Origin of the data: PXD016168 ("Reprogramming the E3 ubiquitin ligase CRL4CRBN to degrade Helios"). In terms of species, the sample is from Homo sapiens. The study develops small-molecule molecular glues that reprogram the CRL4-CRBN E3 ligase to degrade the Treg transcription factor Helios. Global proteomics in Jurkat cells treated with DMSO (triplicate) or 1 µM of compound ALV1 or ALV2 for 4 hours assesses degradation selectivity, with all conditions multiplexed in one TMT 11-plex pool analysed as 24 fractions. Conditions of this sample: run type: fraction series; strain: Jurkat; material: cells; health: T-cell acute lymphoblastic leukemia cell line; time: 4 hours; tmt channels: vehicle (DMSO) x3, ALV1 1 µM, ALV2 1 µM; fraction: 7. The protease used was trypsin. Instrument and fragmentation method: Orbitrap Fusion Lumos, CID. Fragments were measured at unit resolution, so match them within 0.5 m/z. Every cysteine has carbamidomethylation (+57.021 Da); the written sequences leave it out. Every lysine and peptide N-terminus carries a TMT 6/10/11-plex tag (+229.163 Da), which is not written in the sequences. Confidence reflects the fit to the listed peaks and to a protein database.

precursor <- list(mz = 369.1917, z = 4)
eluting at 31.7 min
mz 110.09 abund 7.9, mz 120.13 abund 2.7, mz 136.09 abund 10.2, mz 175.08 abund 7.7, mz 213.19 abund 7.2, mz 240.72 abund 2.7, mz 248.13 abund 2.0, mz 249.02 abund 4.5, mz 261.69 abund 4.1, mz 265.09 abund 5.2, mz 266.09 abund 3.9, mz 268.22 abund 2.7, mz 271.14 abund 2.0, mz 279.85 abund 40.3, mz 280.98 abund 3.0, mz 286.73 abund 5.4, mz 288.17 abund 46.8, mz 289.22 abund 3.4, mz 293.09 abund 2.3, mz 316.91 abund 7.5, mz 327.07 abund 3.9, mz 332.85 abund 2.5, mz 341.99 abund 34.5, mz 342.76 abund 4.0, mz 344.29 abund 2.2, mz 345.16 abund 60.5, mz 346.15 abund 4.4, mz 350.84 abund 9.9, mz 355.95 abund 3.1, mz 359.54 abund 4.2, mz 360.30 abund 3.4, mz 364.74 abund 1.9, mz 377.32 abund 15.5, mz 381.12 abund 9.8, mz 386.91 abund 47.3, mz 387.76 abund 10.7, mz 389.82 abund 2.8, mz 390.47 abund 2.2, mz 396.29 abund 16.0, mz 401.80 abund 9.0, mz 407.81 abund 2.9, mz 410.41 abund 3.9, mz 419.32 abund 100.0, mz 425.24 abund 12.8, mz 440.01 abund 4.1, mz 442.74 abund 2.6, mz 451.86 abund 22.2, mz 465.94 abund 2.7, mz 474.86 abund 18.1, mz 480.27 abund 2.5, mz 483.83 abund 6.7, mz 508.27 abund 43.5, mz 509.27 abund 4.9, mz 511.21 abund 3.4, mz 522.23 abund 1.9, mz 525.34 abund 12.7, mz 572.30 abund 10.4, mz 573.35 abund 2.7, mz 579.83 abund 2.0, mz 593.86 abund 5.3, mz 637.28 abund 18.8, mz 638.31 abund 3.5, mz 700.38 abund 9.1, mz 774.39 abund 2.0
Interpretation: DYEHQFHLR
Posterior probability: 0.99
Theoretical neutral mass: 1472.7364 Da; Error: +0.9 ppm; Explained intensity: 69%; Bond coverage: 8 of 8; Source protein: Rab GTPase-binding effector protein 1 (RABEP1, Q15276); Observed mass: 1472.738 Da
Peaks accounted for:
mz 110.09 abund 7.9 <Imm-H>, mz 120.13 abund 2.7 <Imm-F>, mz 136.09 abund 10.2 <Imm-Y>, mz 175.08 abund 7.7 <y1>, mz 213.19 abund 7.2 <unassigned>, mz 240.72 abund 2.7 <unassigned>, mz 248.13 abund 2.0 <unassigned>, mz 249.02 abund 4.5 <unassigned>, mz 261.69 abund 4.1 <unassigned>, mz 265.09 abund 5.2 <unassigned>, mz 266.09 abund 3.9 <unassigned>, mz 268.22 abund 2.7 <unassigned>, mz 271.14 abund 2.0 <unassigned>, mz 279.85 abund 40.3 <y6(3+)>, mz 280.98 abund 3.0 <unassigned>, mz 286.73 abund 5.4 <y4(2+)>, mz 288.17 abund 46.8 <y2>, mz 289.22 abund 3.4 <unassigned>, mz 293.09 abund 2.3 <unassigned>, mz 316.91 abund 7.5 <unassigned>, mz 327.07 abund 3.9 <unassigned>, mz 332.85 abund 2.5 <unassigned>, mz 341.99 abund 34.5 <unassigned>, mz 342.76 abund 4.0 <unassigned>, mz 344.29 abund 2.2 <unassigned>, mz 345.16 abund 60.5 <b1>, mz 346.15 abund 4.4 <unassigned>, mz 350.84 abund 9.9 <y5(2+)>, mz 355.95 abund 3.1 <unassigned>, mz 359.54 abund 4.2 <unassigned>, mz 360.30 abund 3.4 <unassigned>, mz 364.74 abund 1.9 <unassigned>, mz 377.32 abund 15.5 <y8(3+)>, mz 381.12 abund 9.8 <unassigned>, mz 386.91 abund 47.3 <unassigned>, mz 387.76 abund 10.7 <unassigned>, mz 389.82 abund 2.8 <unassigned>, mz 390.47 abund 2.2 <unassigned>, mz 396.29 abund 16.0 <b7(3+)>, mz 401.80 abund 9.0 <unassigned>, mz 407.81 abund 2.9 <unassigned>, mz 410.41 abund 3.9 <unassigned>, mz 419.32 abund 100.0 <y6(2+)>, mz 425.24 abund 12.8 <y3>, mz 440.01 abund 4.1 <unassigned>, mz 442.74 abund 2.6 <unassigned>, mz 451.86 abund 22.2 <b5(2+)>, mz 465.94 abund 2.7 <unassigned>, mz 474.86 abund 18.1 <y7-H2O(2+)>, mz 480.27 abund 2.5 <a2>, mz 483.83 abund 6.7 <y7(2+)>, mz 508.27 abund 43.5 <b2>, mz 509.27 abund 4.9 <b2 iso1>, mz 511.21 abund 3.4 <unassigned>, mz 522.23 abund 1.9 <unassigned>, mz 525.34 abund 12.7 <b6(2+)>, mz 572.30 abund 10.4 <y4>, mz 573.35 abund 2.7 <y4 iso1>, mz 579.83 abund 2.0 <unassigned>, mz 593.86 abund 5.3 <b7(2+)>, mz 637.28 abund 18.8 <b3>, mz 638.31 abund 3.5 <b3 iso1>, mz 700.38 abund 9.1 <y5>, mz 774.39 abund 2.0 <b4>